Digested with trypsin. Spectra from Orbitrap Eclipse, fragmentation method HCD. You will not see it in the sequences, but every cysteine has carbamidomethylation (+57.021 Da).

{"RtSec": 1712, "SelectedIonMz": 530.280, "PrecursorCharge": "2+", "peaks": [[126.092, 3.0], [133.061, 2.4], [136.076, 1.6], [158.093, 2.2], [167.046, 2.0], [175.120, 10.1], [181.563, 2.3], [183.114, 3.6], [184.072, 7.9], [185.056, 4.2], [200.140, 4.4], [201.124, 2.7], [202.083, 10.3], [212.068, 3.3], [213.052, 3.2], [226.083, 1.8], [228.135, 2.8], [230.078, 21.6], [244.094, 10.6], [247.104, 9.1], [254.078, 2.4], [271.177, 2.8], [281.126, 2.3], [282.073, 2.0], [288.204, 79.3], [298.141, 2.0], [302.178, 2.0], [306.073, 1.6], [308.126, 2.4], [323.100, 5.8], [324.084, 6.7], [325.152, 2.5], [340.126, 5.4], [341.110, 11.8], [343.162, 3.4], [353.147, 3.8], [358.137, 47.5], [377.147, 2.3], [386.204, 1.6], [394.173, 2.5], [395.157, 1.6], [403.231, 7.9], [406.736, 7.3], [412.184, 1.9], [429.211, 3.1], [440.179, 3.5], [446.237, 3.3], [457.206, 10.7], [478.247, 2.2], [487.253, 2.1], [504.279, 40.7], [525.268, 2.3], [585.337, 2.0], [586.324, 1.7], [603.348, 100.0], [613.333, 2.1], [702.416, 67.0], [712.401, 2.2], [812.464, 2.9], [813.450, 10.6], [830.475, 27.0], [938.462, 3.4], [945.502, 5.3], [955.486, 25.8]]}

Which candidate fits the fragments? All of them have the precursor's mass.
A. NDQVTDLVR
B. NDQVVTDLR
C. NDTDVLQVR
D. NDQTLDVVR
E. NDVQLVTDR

The answer is B, NDQVVTDLR. The b and y ion matches total 9 for A, 12 for B, 4 for C, 6 for D and 7 for E.

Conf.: 0.99
Annotation:
mz,ion
175.120,y1
288.204,y2
403.231,y3
504.279,y4
603.348,y5
302.178,y5++
702.416,y6
830.475,y7
945.502,y8
230.078,b2
358.137,b3
457.206,b4
158.093,y1-NH3
271.177,y2-NH3
386.204,y3-NH3
487.253,y4-NH3
585.337,y5-H2O
586.324,y5-NH3
812.464,y7-H2O
813.450,y7-NH3
406.736,y7-H2O++
212.068,b2-H2O
213.052,b2-NH3
340.126,b3-H2O
341.110,b3-NH3
440.179,b4-NH3
202.083,a2
429.211,a4
183.114,int VT-H2O
200.140,int QV-CO
201.124,int VT
228.135,int QV
244.094,int DQ
343.162,int DQV